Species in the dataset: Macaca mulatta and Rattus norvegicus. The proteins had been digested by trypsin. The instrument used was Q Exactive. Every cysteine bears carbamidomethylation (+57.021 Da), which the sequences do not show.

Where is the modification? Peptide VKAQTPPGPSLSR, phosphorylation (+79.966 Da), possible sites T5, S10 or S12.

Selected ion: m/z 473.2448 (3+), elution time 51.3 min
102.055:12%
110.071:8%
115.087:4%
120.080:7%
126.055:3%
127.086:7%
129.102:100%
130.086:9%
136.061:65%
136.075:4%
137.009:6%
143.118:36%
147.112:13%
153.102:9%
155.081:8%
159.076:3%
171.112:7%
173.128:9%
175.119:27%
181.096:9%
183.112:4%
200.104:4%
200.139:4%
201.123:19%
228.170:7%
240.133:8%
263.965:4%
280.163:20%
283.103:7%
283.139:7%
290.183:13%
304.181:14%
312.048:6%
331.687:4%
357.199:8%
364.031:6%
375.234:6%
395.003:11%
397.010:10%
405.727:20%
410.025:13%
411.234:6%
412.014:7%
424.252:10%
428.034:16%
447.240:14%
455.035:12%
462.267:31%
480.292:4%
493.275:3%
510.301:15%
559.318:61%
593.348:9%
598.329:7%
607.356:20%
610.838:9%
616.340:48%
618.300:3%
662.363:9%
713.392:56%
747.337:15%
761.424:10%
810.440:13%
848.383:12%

Ion evidence (y(5) at 559.318, y(6) at 616.340 and y(7) at 713.392) fits T5, not S10. It is T5, and not S12, that fits y(5) at 559.318, y(6) at 616.340 and y(7) at 713.392. The modified residue is T5: VKAQT(ph)PPGPSLSR.

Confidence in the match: very strong, 99%
Explained peaks: {"internal PG-CO": 127.086, "internal PG": 155.081, "internal SL-CO": 173.128, "y(1)": 175.119, "internal SL-H2O": 183.112, "internal AQ": 200.104, "internal KA": 200.139, "internal SL": 201.123, "b(2)": 228.170, "y(5)²⁺": 280.163, "b(6)-H3PO4²⁺": 304.181, "y(7)²⁺": 357.199, "y(3)": 375.234, "y(8)²⁺": 405.727, "y(9)-H3PO4²⁺": 447.240, "y(4)": 462.267, "b(5)-H3PO4": 510.301, "y(5)": 559.318, "y(6)-H2O": 598.329, "b(6)-H3PO4": 607.356, "y(12)-H3PO4²⁺": 610.838, "y(6)": 616.340, "y(7)": 713.392, "b(8)-H3PO4": 761.424, "y(8)": 810.440}